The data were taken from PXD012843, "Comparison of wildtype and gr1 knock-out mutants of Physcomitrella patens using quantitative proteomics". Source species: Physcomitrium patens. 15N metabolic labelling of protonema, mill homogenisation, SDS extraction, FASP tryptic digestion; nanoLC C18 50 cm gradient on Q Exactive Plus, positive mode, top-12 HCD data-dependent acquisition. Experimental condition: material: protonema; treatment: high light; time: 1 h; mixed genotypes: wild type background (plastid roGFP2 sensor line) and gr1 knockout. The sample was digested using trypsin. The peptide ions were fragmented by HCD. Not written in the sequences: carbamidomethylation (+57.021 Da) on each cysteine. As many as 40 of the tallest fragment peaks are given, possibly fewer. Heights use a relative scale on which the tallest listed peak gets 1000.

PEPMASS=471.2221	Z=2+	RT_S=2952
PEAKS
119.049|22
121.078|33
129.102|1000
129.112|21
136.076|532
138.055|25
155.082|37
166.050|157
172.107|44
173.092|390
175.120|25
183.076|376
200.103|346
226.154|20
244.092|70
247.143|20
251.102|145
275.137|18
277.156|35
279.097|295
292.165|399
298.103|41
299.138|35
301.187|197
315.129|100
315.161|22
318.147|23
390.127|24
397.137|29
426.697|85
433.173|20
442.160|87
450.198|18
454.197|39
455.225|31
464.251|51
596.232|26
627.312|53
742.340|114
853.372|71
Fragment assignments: 173.092 (y(2)), 301.187 (y(3)), 464.251 (y(4)), 627.312 (y(5)), 742.340 (y(6)), 200.103 (b(2)), 315.129 (b(3)), 155.082 (y(2)-H2O), 853.372 (y(7)-NH3), 426.697 (y(7)-H2O²⁺), 183.076 (b(2)-NH3), 298.103 (b(3)-NH3), 172.107 (a(2)), 226.154 (internal-KP), 244.092 (internal-QD), 251.102 (internal-DY-CO), 279.097 (internal-DY), 292.165 (internal-YK), 442.160 (internal-DYY), 455.225 (internal-YYK), 136.076 (imm. Y)
Call: AQDYYKPG
Assignment confidence: 99%
Other contenders: none in contention
Modified residues: none
Molecular formula: C43H60N10O14
Theoretical neutral mass: 940.4290 Da
Error: +0.6 ppm
Backbone bonds with an ion: 5 of 7
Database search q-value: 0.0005
Observed mass: 940.430 Da
Peptide ends: one end was not made by the enzyme